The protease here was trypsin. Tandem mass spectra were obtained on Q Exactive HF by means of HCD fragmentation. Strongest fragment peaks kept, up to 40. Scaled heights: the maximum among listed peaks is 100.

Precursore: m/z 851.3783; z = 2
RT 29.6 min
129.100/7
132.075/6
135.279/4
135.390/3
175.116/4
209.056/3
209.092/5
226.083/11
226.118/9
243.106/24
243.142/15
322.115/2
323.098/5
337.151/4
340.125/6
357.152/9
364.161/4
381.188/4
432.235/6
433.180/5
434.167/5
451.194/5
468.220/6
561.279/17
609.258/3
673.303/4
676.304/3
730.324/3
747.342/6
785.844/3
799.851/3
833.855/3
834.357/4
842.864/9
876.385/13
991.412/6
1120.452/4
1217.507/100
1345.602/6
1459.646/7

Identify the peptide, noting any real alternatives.
NQNKPEDEADEWAR
P(correct): 0.99

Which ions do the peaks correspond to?
175.116 y1+ +R, 432.235 y3+ +WA, 561.279 y4+ +E, 676.304 y5+ +D, 747.342 y6+ +A, 876.385 y7+ +E, 991.412 y8+ +D, 1120.452 y9+ +E, 1217.507 y10+ +P, 609.258 y10++, 1345.602 y11+ +K, 673.303 y11++, 1459.646 y12+ +N, 730.324 y12++, 243.106 b2+ +NQ, 357.152 b3+ +N, 785.844 y13-NH3++, 226.083 b2-NH3+, 340.125 b3-NH3+, 468.220 b4-NH3+, 842.864 precursor-NH3++